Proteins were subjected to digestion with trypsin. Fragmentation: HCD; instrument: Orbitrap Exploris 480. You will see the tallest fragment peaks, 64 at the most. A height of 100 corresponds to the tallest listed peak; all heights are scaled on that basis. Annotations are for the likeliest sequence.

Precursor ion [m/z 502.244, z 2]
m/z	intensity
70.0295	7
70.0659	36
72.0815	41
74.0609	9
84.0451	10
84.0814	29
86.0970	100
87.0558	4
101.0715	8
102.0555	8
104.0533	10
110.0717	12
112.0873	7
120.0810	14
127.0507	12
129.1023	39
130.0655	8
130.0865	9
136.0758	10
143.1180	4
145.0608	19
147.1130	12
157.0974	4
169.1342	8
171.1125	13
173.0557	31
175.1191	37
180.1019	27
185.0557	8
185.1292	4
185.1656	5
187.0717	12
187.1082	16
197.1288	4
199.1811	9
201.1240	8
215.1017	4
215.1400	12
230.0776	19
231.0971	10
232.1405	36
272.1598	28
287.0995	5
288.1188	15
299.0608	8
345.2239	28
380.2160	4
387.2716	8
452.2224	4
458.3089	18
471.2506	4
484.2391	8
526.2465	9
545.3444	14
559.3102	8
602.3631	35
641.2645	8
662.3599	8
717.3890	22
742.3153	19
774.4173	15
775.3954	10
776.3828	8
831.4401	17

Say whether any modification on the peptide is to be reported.
Yes, the peptide is modified: deamidation on N5.

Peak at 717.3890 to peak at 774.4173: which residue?
A difference of 57.0283 is observed; it matches glycine (G), residue mass 57.0215.

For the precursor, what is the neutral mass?
1002.473 Da, i.e. (m/z − 1.00728) × 2.

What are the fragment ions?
[(86.0970, "immonium L/I"), (175.1191, "y1"), (232.1405, "y2"), (602.3631, "y6"), (173.0557, "b2"), (345.2239, "y3"), (717.3890, "y7"), (145.0608, "a2"), (230.0776, "b3"), (458.3089, "y4"), (831.4401, "y9"), (774.4173, "y8"), (545.3444, "y5"), (171.1125, "internal IG"), (201.1240, "internal SI"), (112.0873, "immonium R-NH3"), (287.0995, "b4"), (143.1180, "internal IG-CO")]

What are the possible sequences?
{"DGGGN(+0.98)GSIIGR": "near certain, 99%"}

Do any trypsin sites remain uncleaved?
It has none.

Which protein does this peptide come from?
fructose-bisphosphate aldolase (Pden_1920, A1B3C0), residues 274 to 284.

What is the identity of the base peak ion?
m/z 86.0970 = immonium L/I; the immonium ion of leucine or isoleucine.